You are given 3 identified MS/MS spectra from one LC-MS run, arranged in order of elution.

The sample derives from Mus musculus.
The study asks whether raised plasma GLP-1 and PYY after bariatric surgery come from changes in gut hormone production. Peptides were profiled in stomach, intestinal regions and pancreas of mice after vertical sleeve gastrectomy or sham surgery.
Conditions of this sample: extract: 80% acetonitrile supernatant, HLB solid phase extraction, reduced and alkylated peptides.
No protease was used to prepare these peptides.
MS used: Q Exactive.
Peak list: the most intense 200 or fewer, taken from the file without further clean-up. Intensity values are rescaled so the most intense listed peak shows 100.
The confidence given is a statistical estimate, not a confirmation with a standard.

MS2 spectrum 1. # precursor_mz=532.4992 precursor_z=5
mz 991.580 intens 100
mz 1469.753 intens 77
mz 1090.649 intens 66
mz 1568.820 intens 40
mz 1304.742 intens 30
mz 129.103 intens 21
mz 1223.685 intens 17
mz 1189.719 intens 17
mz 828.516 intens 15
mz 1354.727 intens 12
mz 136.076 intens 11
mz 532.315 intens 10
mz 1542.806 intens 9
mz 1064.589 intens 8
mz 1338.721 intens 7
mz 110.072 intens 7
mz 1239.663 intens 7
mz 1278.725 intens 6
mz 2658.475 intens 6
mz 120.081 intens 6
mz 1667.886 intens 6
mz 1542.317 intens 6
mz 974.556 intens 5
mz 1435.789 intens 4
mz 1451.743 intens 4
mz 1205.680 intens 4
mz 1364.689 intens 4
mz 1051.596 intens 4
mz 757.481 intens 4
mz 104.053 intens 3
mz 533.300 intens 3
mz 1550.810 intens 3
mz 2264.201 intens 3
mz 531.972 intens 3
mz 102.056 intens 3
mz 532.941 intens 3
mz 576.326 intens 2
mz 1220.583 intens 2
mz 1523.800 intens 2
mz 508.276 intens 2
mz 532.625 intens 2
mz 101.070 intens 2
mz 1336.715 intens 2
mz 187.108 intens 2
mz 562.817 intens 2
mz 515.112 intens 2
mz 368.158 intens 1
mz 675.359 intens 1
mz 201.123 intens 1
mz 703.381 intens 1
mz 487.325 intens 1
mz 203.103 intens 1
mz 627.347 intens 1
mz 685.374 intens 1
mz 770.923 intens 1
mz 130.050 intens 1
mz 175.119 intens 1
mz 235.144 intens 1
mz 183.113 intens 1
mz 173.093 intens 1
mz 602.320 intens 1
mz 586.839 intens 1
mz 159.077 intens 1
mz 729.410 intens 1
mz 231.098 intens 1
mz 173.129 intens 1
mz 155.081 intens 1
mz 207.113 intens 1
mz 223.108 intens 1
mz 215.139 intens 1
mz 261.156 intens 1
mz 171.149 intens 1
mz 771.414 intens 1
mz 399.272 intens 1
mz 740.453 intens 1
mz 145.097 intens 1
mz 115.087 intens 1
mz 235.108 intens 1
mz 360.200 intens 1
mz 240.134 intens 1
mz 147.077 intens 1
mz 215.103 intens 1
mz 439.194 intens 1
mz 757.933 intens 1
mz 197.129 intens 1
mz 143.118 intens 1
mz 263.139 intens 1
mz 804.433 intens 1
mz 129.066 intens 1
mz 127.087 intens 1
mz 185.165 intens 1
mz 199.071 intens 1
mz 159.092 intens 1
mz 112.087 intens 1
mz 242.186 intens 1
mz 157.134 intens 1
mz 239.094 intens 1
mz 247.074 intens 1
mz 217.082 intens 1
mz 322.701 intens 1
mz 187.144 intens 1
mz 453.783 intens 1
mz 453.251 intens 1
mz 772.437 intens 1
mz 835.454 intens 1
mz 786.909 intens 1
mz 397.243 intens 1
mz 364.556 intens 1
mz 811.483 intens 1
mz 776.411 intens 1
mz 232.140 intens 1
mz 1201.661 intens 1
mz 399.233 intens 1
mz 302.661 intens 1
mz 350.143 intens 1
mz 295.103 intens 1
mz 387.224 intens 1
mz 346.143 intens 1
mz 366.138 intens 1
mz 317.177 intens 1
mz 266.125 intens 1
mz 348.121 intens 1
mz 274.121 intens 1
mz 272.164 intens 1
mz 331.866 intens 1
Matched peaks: 175.12 y1 +R, 232.14 y2 +G, 360.20 y3 +Q, 322.70 y5++ +KR, 757.48 y6 +L, 828.52 y7 +A, 991.58 y8 +Y, 1090.65 y9 +V, 1189.72 y10 +V, 397.24 y10+++, 1304.74 y11 +D, 1435.79 y12 +M, 804.43 y14++ +TA, 231.10 b2 +TE, 368.16 b3 +H, 439.19 b4 +A, 1051.60 b9, 1223.69 b11 +TA, 1354.73 b12 +M, 1469.75 b13 +D, 1568.82 b14 +V, 1667.89 b15 +V, 740.45 y6-NH3, 811.48 y7-NH3, 974.56 y8-NH3, 350.14 b3-H2O, 1205.68 b11-H2O, 1336.72 b12-H2O, 1451.74 b13-H2O, 1550.81 b14-H2O, 203.10 a2, 2658.48 precursor, 145.10 internal TA-CO, 155.08 internal TA-H2O, 173.09 internal TA, 173.13 internal TV-CO, 183.11 internal TV-H2O, 187.11 internal DV-CO, 201.12 internal TV, 207.11 internal YA-CO, 215.10 internal DV, 235.11 internal YA, 235.14 internal VY-CO, 242.19 internal LK, 247.07 internal MD, 263.14 internal VY, 346.14 internal MDV, 101.07 Imm-Q, 102.06 Imm-E, 104.05 Imm-M, 110.07 Imm-H, 112.09 Imm-R-NH3, 136.08 Imm-Y
Peptide: TEHAKRKTVTAMDVVYALKRQGR
Posterior probability: 0.99
Next best: none

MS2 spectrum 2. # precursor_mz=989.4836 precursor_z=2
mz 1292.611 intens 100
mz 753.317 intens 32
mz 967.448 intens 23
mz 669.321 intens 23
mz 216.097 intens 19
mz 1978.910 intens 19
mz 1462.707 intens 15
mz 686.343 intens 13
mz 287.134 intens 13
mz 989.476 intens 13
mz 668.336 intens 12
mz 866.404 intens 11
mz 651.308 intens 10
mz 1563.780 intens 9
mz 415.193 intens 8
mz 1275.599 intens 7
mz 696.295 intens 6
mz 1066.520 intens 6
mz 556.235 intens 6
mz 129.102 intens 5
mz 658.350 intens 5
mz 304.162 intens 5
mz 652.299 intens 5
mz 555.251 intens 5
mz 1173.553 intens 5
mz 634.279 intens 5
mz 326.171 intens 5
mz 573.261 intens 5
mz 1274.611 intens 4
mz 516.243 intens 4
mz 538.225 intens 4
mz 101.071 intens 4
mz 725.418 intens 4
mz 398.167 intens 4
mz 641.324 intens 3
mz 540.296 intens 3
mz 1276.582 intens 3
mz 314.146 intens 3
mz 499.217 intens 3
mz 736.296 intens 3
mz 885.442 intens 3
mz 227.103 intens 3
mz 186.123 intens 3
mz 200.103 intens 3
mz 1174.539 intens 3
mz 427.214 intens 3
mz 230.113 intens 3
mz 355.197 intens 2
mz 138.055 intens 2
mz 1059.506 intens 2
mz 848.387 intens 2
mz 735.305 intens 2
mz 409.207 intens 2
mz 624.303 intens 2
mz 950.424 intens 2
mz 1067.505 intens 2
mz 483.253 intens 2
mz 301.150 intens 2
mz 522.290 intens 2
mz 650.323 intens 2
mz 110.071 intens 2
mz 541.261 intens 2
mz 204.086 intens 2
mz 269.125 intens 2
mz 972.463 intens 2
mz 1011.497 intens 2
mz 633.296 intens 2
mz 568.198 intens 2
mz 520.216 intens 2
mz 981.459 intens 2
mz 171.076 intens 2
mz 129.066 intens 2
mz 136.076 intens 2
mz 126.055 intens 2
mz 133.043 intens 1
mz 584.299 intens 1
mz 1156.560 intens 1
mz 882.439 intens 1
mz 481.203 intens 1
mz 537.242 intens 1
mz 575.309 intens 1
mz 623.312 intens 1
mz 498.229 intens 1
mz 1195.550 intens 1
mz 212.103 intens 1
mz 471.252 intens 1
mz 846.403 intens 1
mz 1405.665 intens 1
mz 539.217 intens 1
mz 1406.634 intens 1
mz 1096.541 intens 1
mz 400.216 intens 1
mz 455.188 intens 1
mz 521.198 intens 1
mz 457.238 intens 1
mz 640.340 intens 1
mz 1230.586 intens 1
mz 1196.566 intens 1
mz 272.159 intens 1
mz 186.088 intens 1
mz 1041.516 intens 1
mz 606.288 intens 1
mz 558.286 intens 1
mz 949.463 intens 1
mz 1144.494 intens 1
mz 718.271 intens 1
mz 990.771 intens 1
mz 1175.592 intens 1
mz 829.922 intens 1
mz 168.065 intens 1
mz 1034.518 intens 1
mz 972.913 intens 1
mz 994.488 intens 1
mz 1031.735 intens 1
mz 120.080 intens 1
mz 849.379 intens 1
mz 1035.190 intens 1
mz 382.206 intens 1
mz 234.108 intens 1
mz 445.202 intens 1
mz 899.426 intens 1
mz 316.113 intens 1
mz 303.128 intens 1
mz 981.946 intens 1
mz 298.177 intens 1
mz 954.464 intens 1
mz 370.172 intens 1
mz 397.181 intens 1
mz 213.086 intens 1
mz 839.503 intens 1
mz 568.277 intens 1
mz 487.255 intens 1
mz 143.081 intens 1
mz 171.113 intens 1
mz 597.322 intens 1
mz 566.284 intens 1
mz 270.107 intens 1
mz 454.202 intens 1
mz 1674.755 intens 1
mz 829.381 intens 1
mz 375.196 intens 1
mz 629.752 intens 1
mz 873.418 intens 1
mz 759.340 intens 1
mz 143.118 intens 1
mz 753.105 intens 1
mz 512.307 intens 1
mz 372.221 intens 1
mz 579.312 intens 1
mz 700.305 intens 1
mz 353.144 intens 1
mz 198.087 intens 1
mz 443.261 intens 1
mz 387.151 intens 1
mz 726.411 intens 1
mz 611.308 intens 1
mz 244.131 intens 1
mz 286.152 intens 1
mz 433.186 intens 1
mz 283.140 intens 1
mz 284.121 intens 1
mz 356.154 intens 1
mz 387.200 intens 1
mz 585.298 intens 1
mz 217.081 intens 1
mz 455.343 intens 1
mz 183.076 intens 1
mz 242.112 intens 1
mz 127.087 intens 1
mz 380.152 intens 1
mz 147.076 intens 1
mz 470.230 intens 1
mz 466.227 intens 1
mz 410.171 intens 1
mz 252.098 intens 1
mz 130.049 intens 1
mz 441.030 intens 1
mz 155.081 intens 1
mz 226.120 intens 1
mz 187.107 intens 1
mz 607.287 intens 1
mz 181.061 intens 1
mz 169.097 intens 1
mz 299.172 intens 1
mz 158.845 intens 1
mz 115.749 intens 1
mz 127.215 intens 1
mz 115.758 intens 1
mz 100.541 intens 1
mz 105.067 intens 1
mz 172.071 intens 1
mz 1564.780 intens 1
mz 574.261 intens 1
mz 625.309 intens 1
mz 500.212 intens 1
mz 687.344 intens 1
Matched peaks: 234.11 y2 +NT, 568.20 y5 +C(cam)SS, 696.30 y6 +K, 753.32 y7 +G, 866.40 y8 +I, 967.45 y9 +T, 1066.52 y10 +V, 1195.55 y11 +E, 1292.61 y12 +P, 1462.71 y14 +GL, 1563.78 y15 +T, 846.40 y16++ +Q, 216.10 b2 +TN, 287.13 b3 +A, 415.19 b4 +Q, 516.24 b5 +T, 573.26 b6 +G, 686.34 b7 +L, 1011.50 b10 +PEV, 217.08 y2-NH3, 303.13 y3-H2O, 735.31 y7-H2O, 736.30 y7-NH3, 848.39 y8-H2O, 849.38 y8-NH3, 950.42 y9-NH3, 1274.61 y12-H2O, 1275.60 y12-NH3, 873.42 y17-NH3++, 198.09 b2-H2O, 269.13 b3-H2O, 270.11 b3-NH3, 397.18 b4-H2O, 398.17 b4-NH3, 498.23 b5-H2O, 499.22 b5-NH3, 555.25 b6-H2O, 556.24 b6-NH3, 668.34 b7-H2O, 669.32 b7-NH3, 994.49 b10-NH3, 387.20 a4, 658.35 a7, 989.48 precursor++, 143.12 internal GL-CO, 171.11 internal GL, 186.09 internal NA, 186.12 internal GK, 200.10 internal AQ, 212.10 internal QT-H2O, 227.10 internal PE, 230.11 internal QT, 272.16 internal TGL, 283.14 internal AQT-H2O, 301.15 internal AQT, 314.15 internal NAQ, 326.17 internal PEV, 400.22 internal QTGL, 433.19 internal GKC(cam)S, 597.32 internal PEVTIG, 101.07 Imm-Q, 133.04 Imm-C(cam), 574.26 b6 isotope, 687.34 b7 isotope, 1564.78 y15 isotope
Peptide: TNAQTGLPEVTIGKC(cam)SSNT
Posterior probability: 0.99
Next best: none

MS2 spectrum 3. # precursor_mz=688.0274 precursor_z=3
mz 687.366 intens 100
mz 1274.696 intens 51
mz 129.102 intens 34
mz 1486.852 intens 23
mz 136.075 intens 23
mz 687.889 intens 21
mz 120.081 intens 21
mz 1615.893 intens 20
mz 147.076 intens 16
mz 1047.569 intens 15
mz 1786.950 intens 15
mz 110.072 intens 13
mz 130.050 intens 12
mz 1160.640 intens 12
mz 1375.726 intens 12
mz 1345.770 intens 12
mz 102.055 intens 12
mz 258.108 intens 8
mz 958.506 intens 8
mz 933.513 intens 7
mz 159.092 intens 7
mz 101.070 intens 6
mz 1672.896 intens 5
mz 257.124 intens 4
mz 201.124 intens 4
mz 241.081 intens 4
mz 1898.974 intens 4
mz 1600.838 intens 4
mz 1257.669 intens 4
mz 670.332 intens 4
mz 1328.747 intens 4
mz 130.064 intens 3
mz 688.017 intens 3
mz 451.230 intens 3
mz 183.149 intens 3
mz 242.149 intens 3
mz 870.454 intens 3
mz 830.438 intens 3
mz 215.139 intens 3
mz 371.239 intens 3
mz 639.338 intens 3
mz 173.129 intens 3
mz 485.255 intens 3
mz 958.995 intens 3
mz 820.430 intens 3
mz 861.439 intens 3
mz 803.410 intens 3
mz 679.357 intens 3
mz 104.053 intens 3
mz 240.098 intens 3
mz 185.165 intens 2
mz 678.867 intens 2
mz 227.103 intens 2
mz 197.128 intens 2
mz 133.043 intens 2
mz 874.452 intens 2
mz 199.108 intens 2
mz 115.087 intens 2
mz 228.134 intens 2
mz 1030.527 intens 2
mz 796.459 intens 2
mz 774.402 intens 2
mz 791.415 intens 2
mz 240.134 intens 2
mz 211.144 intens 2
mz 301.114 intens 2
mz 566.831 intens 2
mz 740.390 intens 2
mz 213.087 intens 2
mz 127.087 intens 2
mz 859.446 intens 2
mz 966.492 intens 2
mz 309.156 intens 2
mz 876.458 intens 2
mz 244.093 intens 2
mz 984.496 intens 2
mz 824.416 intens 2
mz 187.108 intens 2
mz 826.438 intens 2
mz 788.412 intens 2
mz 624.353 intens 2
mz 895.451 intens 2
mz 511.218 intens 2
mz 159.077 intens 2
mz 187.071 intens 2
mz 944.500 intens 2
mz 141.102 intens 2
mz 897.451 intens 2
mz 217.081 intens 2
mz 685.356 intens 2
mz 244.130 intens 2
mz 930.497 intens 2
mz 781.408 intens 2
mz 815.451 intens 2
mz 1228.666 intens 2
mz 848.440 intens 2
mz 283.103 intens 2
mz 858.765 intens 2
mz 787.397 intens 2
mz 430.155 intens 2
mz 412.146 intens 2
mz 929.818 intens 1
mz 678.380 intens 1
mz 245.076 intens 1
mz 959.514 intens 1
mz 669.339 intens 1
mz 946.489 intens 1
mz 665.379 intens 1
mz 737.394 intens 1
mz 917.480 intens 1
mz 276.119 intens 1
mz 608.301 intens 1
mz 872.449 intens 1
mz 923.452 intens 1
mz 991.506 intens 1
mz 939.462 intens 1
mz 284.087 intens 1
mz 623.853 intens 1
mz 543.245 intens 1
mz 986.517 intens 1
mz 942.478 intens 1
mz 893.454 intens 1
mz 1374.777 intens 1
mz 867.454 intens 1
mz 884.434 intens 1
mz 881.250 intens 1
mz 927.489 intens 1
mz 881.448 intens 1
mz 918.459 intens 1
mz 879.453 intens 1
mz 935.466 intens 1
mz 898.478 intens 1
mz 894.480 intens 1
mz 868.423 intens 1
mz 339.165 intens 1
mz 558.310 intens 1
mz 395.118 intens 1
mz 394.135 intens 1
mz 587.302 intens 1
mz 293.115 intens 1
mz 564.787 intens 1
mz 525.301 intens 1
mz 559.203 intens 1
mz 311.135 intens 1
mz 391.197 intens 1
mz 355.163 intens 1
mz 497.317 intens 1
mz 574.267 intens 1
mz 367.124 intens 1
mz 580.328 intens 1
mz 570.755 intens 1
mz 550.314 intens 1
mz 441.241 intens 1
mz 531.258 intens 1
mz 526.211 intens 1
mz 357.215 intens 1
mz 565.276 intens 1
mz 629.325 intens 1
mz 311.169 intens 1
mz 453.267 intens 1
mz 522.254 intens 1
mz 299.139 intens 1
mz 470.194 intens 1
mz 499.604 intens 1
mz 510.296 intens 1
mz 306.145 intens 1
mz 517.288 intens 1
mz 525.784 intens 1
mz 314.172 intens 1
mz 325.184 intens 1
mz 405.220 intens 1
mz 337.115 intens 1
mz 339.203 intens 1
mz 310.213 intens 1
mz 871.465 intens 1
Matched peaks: 147.08 y1 +Q, 276.12 y2 +E, 861.44 y15++, 242.15 b2 +IQ, 497.32 b4 +VR, 796.46 b7 +LGE, 933.51 b8 +H, 1047.57 b9 +N, 1160.64 b10 +I, 1274.70 b11 +N, 1486.85 b13 +VL, 1615.89 b14 +E, 1672.90 b15 +G, 1786.95 b16 +N, 958.51 b17++ +E, 130.05 y1-NH3, 258.11 y2-H2O, 430.16 y4-NH3, 559.20 y5-NH3, 966.49 y17-NH3++, 1030.53 b9-NH3, 1257.67 b11-NH3, 678.38 b12-H2O++, 678.87 b12-NH3++, 1898.97 b17-NH3, 159.08 internal GE-CO, 187.07 internal GE, 228.13 internal QV, 244.09 internal NE, 283.10 internal EGN-H2O, 301.11 internal EGN, 101.07 Imm-Q, 102.06 Imm-E, 110.07 Imm-H
Peptide: IQVRLGEHNINVLEGNEQ
Posterior probability: 0.99
Next best: none